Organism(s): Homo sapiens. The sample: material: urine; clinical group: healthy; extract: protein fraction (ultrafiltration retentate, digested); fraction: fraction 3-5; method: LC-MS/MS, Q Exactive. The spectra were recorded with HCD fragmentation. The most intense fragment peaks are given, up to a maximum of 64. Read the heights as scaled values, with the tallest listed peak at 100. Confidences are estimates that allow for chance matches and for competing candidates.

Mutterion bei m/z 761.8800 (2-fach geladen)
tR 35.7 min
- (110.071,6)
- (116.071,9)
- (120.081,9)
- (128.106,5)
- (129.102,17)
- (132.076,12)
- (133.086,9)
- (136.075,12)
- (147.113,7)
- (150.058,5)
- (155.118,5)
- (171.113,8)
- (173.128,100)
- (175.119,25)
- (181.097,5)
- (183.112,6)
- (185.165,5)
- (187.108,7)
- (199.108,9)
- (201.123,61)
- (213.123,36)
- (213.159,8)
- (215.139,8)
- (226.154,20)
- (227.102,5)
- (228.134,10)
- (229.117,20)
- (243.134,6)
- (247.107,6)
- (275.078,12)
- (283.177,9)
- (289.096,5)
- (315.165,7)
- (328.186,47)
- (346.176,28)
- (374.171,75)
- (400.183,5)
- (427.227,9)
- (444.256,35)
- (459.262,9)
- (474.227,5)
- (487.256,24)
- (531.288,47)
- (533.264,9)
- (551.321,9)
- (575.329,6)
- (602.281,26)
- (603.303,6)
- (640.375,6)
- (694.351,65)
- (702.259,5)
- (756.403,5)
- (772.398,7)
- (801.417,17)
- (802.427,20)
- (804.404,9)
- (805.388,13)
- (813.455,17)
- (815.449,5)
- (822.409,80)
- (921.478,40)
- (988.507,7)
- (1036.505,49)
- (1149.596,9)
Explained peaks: 175.119 -> y1 +R, 444.256 -> y4 +PTA, 531.288 -> y5 +S, 694.351 -> y6 +Y, 822.409 -> y7 +Q, 921.478 -> y8 +V, 1036.505 -> y9 +D, 1149.596 -> y10 +L, 374.171 -> b3 +[Gln->pyro-Glu]-QYV, 487.256 -> b4 +L, 602.281 -> b5 +D, 427.227 -> y4-NH3, 804.404 -> y7-H2O, 805.388 -> y7-NH3, 247.107 -> a2, 346.176 -> a3, 459.262 -> a4, 171.113 -> int PT-CO, 181.097 -> int PT-H2O, 185.165 -> int VL-CO, 199.108 -> int PT, 201.123 -> int LD-CO, 213.159 -> int VL, 228.134 -> int VQ, 229.117 -> int LD, 328.186 -> int VLD, 136.075 -> Y immonium
Top hit: [Gln->pyro-Glu]-QYVLDVQYSPTAR - 99%
Modifications: cyclisation to pyroglutamate on the N-terminus | Theoretical neutral mass: 1521.7464 Da | Share of listed intensity explained: 63% | Bonds covered: 8 of 12 | From protein: Cell adhesion molecule 4 (CADM4, Q8NFZ8) | Taxon: Homo sapiens | Measured neutral mass: 1521.745 Da | Order taken from the database: Q1-V3, P10-A12